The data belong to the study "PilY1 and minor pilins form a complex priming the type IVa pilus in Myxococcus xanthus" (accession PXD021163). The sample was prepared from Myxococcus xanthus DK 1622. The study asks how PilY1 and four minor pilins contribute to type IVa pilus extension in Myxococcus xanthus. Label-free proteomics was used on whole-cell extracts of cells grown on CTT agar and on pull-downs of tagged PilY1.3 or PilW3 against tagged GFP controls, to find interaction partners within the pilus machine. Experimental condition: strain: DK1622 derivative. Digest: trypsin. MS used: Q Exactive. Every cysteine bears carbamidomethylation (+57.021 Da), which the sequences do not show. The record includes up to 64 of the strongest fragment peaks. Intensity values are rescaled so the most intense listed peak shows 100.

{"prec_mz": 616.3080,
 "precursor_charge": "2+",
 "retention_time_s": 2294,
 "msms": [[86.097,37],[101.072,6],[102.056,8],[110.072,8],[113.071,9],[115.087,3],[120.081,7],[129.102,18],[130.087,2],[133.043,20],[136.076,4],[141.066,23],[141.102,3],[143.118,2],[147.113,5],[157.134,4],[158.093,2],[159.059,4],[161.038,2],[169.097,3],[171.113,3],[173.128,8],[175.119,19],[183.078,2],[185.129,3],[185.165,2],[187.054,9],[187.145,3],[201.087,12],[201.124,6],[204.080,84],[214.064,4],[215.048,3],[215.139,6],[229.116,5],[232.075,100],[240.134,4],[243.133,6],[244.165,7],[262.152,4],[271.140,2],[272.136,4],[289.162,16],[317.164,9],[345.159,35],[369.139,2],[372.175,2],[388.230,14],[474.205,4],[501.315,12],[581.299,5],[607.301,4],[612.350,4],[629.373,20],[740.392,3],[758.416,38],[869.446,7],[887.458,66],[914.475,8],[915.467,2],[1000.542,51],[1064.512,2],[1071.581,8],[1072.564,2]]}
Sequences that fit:
#1 CAIEEQLVNR, probability 70%
#2 CAIEEQIVNR, probability 30%
Leucine and isoleucine cannot be told apart here.
Measured neutral mass: 1230.601 Da
Ions assigned under the best match:
* 86.097 = imm. L/I
* 101.072 = imm. Q
* 102.056 = imm. E
* 133.043 = a1
* 157.134 = AI-CO internal
* 158.093 = y1-NH3
* 175.119 = y1
* 185.129 = AI internal
* 204.080 = a2
* 214.064 = b2-H2O
* 215.139 = IE-CO internal
* 232.075 = b2
* 243.133 = IE internal
* 272.136 = y2-NH3
* 289.162 = y2
* 317.164 = a3
* 345.159 = b3
* 372.175 = IEE internal
* 388.230 = y3
* 474.205 = b4
* 501.315 = y4
* 607.301 = parent-H2O^2+
* 612.350 = y5-NH3
* 629.373 = y5
* 758.416 = y6
* 869.446 = y7-H2O
* 887.458 = y7
* 1000.542 = y8
* 1071.581 = y9